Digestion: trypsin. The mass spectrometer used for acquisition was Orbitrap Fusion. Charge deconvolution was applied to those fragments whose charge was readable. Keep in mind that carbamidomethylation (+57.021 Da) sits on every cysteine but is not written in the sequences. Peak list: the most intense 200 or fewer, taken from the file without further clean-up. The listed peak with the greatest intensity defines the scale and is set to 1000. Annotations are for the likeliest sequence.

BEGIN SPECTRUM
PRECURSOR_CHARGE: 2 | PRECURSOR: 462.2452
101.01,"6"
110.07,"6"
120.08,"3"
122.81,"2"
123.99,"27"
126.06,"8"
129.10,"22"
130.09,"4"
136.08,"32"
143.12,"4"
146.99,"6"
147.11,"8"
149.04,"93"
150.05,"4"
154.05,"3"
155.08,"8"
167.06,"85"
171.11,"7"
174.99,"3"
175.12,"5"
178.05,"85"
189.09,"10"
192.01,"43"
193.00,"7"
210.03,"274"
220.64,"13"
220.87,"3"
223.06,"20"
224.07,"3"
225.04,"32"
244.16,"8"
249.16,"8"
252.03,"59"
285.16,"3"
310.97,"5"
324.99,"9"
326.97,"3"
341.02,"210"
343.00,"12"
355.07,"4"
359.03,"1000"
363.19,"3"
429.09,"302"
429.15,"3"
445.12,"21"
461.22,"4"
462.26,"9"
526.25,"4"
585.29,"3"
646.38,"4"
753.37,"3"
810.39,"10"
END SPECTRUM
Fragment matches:
147.11	y1 +K
363.19	y3 +SE
526.25	y4 +Y
753.37	y6 +VQ
810.39	y7 +G
171.11	b2 +LG
129.10	y1-18
130.09	y1-17
143.12	a2
136.08	Y immonium
Top candidate: LGVQYSEK 0.60
Precursor neutral mass: 922.476 Da